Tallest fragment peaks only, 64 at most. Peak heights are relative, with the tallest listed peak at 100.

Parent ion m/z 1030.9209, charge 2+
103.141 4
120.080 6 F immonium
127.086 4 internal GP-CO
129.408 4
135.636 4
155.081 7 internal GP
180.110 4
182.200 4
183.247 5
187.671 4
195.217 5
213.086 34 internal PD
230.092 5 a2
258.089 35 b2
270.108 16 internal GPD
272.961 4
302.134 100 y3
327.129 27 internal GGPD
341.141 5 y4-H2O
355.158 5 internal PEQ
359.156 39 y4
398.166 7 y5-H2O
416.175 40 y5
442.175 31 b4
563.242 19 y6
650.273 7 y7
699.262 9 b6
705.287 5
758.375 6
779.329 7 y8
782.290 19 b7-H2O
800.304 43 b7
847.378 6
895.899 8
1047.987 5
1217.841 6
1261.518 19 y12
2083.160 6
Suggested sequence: PC[Carbamidomethyl]PSPC[Carbamidomethyl]TPEQQESFGGPDA, probability 99%
Chemical formula: C85H125N23O33S2
Matched intensity: 86%
Cleavages seen: 10 of 18
From protein: IgGFc-binding protein (FCGBP, Q9Y6R7)
Species: Homo sapiens
Precursor neutral mass: 2059.827 Da

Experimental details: Sample from Homo sapiens. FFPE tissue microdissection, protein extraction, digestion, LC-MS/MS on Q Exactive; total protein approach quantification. Sample details: material: colorectal tissue, microdissected cells (FFPE); clinical group: normal mucosa. The technique used to fragment the peptides was HCD.